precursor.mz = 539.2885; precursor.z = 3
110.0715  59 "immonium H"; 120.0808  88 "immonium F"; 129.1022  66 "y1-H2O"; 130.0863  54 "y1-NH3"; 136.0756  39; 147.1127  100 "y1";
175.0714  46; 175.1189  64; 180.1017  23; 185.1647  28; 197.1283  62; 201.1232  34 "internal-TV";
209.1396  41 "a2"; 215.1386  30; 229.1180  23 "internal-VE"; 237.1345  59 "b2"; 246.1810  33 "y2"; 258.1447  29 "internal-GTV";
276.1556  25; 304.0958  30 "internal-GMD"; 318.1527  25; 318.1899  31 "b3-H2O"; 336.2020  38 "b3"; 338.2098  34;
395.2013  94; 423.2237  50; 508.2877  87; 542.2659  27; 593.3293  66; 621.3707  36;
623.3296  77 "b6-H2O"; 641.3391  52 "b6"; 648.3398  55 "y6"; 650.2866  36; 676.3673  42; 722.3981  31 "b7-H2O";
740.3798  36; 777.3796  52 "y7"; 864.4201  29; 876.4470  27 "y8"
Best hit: HVVFGTVVEGMDVVK
Estimated probability: 99%
Modifications: none; Chemical formula: C73H118N18O21S; Calculated monoisotopic mass: 1614.8440 Da; Mass error: -0.2 ppm; Matched intensity: 53%; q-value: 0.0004; Observed mass: 1614.844 Da; Stretches of unproven order: H1-V2, F4-T6, G10-V13

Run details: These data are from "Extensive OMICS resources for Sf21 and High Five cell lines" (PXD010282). The study covers Spodoptera frugiperda and Trichoplusia ni. Sample conditions: strain: Sf21; material: cells; extract: tryptic peptides, high pH reversed-phase prefractionated; method: MaxQuant Andromeda peak list, HCD FTMS. Digestion was done with trypsin. Where isotope peaks gave a fragment's charge, it was converted to its singly charged m/z.